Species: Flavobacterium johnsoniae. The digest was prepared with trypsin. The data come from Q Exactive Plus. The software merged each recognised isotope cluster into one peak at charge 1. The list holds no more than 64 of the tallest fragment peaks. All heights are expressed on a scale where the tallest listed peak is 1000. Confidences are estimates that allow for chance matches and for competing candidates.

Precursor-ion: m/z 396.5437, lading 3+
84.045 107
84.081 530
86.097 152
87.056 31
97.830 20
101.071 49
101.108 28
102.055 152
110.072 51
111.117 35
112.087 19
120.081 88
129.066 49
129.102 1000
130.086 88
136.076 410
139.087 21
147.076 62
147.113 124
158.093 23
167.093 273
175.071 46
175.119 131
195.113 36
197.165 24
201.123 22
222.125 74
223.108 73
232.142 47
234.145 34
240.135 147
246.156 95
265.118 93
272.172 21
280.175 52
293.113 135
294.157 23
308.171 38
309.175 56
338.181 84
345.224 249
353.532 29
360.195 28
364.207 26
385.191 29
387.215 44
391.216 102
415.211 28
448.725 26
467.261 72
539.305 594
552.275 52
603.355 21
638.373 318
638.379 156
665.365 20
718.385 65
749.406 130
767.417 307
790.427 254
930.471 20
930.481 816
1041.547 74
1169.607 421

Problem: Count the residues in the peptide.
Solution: Length: 9 residues.

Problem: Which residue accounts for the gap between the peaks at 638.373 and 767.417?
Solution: Taking the difference yields 129.044, in agreement with glutamate (E), residue mass 129.043.

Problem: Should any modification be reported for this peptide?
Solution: Yes (carbamidomethylation on H6).

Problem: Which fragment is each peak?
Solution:
mz,ion
84.045,imm. E-H2O
84.081,imm. K-NH3
101.108,imm. K
102.055,a1
110.072,imm. H
112.087,imm. R-NH3
136.076,imm. Y
158.093,y1-NH3
175.119,y1
240.135,b2-H2O
246.156,y2
265.118,int YE-CO
293.113,int YE
294.157,int VH[Carbamidomethyl]
345.224,y3
353.532,y8+++
539.305,y4
638.373,y5
749.406,y6-H2O
767.417,y6
930.481,y7
1041.547,y8-NH3

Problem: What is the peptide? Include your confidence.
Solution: {"EKYEVH[Carbamidomethyl]VAR": "90%"}